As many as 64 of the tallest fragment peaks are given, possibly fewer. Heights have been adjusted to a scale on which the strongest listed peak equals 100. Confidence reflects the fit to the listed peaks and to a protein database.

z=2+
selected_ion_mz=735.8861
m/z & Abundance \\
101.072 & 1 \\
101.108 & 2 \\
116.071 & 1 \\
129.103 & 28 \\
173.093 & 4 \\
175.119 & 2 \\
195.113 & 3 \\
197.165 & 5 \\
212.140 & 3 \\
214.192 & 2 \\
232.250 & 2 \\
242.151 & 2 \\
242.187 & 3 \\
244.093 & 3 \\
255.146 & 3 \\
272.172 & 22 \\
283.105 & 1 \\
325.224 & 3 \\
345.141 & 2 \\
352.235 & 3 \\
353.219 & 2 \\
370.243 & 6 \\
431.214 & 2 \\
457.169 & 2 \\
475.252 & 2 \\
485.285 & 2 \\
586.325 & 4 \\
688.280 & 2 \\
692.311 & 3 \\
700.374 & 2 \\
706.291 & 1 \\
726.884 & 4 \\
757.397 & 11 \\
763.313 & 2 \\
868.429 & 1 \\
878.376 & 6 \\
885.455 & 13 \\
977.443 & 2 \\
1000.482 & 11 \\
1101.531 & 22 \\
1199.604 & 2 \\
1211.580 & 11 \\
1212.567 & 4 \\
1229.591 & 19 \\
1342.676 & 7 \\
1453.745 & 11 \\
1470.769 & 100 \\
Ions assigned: 175.119 -> y1, 272.172 -> y2, 485.285 -> y4, 700.374 -> y6, 757.397 -> y7, 1000.482 -> y9, 1101.531 -> y10, 1229.591 -> y11, 1342.676 -> y12, 242.187 -> b2, 370.243 -> b3, 586.325 -> b5, 1199.604 -> b11, 255.146 -> y2-NH3, 1211.580 -> y11-H2O, 1212.567 -> y11-NH3, 352.235 -> b3-H2O, 353.219 -> b3-NH3, 101.108 -> a1, 214.192 -> a2, 726.884 -> prec-H2O 2+, 1470.769 -> prec, 242.151 -> internal IQ, 244.093 -> internal DQ, 345.141 -> internal QTD, 101.072 -> imm Q
Candidates, best first:
#1 KIQTDQGNTNVPR (prob. 0.99)
PTMs: none
Molecular formula: C60H103N21O22
Calculated monoisotopic mass: 1469.7587 Da
Matched intensity: 72%
Measured neutral mass: 1469.758 Da
Order not shown by the fragments: N8-T9, N10-V11

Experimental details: Sample from Mus musculus. Proteins were cut into peptides with trypsin. The peptides were measured on Q Exactive HF. Where isotope peaks gave a fragment's charge, it was converted to its singly charged m/z.